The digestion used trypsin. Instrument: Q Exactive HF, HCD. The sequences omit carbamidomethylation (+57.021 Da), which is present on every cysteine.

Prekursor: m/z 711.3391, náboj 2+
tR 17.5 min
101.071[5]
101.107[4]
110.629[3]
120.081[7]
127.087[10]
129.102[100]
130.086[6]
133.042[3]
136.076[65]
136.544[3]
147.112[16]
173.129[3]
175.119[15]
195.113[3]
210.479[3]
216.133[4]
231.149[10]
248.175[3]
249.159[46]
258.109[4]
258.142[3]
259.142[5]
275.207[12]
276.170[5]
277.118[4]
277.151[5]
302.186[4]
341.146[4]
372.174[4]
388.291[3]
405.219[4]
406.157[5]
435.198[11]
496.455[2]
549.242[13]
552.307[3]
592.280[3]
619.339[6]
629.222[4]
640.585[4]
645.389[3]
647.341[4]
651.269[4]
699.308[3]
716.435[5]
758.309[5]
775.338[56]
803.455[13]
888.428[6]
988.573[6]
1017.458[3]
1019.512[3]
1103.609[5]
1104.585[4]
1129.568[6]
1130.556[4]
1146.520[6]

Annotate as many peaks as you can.
101.071  Imm-Q
101.107  a1
120.081  Imm-F
129.102  y1-H2O
130.086  y1-NH3
133.042  Imm-C(cam)
147.112  y1
248.175  a2
258.142  y2-NH3
259.142  b2-NH3
276.170  b2
341.146  internal-PEN
372.174  internal-EEL
405.219  b3
406.157  internal-FEE
435.198  y3
549.242  y4
619.339  a5
647.341  b5
758.309  y6-NH3
775.338  y6
888.428  y7
1017.458  y8
1146.520  y9

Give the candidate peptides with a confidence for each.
{"KFEELPENCQK": "almost certain"}